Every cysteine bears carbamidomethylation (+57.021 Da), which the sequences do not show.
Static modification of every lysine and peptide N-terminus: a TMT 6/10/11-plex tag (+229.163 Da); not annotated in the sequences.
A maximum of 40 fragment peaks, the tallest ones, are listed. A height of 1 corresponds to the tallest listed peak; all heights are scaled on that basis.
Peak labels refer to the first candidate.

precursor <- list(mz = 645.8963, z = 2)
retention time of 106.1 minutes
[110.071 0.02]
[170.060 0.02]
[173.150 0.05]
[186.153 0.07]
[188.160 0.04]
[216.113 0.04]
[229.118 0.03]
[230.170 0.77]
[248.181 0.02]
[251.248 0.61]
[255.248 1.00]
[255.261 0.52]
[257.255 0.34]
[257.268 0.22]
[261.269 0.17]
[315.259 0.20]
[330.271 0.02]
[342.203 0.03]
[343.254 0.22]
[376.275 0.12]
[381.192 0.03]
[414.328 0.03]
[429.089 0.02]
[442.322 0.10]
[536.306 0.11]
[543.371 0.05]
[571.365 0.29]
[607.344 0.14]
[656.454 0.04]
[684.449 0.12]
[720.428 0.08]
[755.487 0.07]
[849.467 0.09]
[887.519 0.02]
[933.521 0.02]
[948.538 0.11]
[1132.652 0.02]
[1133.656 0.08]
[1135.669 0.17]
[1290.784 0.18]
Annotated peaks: 376.275 [y(1)] | 536.306 [y(2)] | 607.344 [y(3)] | 720.428 [y(4)] | 849.467 [y(5)] | 948.538 [y(6)] | 343.254 [b(1)] | 442.322 [b(2)] | 571.365 [b(3)] | 684.449 [b(4)] | 755.487 [b(5)] | 315.259 [a(1)] | 414.328 [a(2)] | 543.371 [a(3)] | 656.454 [a(4)] | 1290.784 [precursor] | 342.203 [internal VEL] | 230.170 [cleaved tag]
Possible identities:
1. IVELACK	99%
Theoretical neutral mass: 1289.7783 Da; Precursor mass error: -0.2 ppm; Share of listed intensity explained: 44%; Bonds covered: 6 of 6; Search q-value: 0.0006; Order taken from the database: none

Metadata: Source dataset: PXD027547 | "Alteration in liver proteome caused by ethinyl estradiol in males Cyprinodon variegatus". The sample derives from Cyprinodon variegatus. Experimental condition: run type: fraction series; material: liver; sex: male; TMT mix: 5 ethinyl estradiol 100 ng/L pools and 5 solvent control (DMSO) pools; time: 7 days exposure. Digested with trypsin. Source instrument: LTQ Orbitrap Elite.